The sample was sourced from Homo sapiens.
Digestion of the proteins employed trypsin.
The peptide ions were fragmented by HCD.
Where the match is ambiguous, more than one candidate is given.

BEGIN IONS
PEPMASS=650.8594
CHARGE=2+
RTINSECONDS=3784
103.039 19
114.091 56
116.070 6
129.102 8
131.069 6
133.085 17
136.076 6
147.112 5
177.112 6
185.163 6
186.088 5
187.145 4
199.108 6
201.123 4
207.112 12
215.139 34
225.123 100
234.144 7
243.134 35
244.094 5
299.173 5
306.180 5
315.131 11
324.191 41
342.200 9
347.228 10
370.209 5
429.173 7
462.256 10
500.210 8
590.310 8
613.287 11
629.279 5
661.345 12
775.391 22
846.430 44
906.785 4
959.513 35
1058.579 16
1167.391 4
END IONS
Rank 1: [Acetyl]-VTVIANAQDLSK
Reliability: very strong, 99%
Alternatives: n/a
Modifications: acetylation on the N-terminus
Chemical formula: C56H97N15O20
Calculated mass: 1299.7034 Da
Precursor error: +0.6 ppm
Explained intensity: 80%
Source protein: Butyrophilin subfamily 1 member A1 (BTN1A1, Q13410)
Neutral mass: 1299.704 Da
Fragment assignments: a1 at 114.091, y1-H2O at 129.102, y1 at 147.112, AN internal at 186.088, TV internal at 201.123, a2 at 215.139, b2-H2O at 225.123, y2 at 234.144, b2 at 243.134, QD internal at 244.094, IAN internal at 299.173, AQD internal at 315.131, b3-H2O at 324.191, b3 at 342.200, y3 at 347.228, IANA internal at 370.209, NAQD internal at 429.173, y4 at 462.256, y5 at 590.310, y6 at 661.345, y7 at 775.391, y8 at 846.430, y9 at 959.513, y10 at 1058.579